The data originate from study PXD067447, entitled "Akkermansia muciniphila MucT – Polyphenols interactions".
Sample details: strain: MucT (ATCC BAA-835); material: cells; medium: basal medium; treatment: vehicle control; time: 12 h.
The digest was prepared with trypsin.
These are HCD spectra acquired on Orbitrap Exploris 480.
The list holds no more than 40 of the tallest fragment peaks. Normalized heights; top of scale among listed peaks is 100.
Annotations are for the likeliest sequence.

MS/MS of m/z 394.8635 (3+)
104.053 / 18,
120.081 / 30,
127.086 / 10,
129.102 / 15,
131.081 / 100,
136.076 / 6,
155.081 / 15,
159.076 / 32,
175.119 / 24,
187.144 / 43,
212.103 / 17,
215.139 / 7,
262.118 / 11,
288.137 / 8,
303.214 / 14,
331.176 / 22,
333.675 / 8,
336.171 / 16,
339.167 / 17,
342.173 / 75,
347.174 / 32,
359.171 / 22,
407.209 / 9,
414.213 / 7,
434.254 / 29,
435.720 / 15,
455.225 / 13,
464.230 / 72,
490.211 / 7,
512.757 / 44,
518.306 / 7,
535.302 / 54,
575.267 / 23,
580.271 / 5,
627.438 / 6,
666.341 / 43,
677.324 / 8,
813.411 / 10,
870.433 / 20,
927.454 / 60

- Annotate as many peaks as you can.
  y1 +R (175.119); y2 +K (303.214); y3 +M (434.254); y4 +T (535.302); y5 +M (666.341); y5++ (333.675); y6 +F (813.411); y6++ (407.209); y7 +G (870.433); y7++ (435.720); y8 +G (927.454); y8++ (464.230); y9++ +P (512.757); y9+++ (342.173); b2 +SA (159.076); y8-H2O++ (455.225); a2 (131.081); int(PG-CO) (127.086); int(PG) (155.081); int(PGG) (212.103); int(GGF) (262.118); int(PGGF) (359.171); int(PGGFM) (490.211); immonium M (104.053); immonium F (120.081)

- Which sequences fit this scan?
  * SAPGGFMTMKR: confident